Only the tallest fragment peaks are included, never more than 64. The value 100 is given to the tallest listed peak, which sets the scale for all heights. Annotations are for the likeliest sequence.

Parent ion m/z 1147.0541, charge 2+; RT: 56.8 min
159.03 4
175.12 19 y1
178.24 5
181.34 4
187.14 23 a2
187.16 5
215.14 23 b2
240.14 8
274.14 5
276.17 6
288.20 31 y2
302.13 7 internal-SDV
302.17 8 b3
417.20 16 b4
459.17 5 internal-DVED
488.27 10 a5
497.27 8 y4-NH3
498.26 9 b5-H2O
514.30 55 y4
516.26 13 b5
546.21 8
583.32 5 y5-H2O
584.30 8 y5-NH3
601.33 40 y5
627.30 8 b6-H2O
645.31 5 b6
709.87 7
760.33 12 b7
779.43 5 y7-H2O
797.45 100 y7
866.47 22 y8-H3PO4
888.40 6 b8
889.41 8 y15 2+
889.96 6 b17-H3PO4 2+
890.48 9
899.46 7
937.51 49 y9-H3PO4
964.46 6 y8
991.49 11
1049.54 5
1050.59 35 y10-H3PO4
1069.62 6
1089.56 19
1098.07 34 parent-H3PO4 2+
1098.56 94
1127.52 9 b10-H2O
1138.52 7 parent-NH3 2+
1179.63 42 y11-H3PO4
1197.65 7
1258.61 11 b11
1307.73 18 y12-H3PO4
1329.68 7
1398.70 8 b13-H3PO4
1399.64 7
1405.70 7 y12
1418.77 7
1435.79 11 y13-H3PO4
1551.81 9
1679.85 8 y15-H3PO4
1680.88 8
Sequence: TLSDVEDQKELAS(ph)PVSPELR 0.99
Chemical formula: C94H158N25O39P
Intensity explained: 74%
Taxon: Mus musculus
Residues the ladder does not order: T1-L2, K9-L11, P14-V15, P17-E18

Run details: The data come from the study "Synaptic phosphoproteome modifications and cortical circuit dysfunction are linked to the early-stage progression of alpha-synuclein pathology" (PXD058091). Organism of origin: Mus musculus. Sample details: strain: C57; material: sensorimotor cortex homogenate; treatment: alpha-synuclein preformed fibrils; time: 3 months post-injection; extract: phosphopeptide enrichment (PolyMAC). The protease used was trypsin. Mass spectrometer: Orbitrap Fusion Lumos. Fragmentation method: HCD.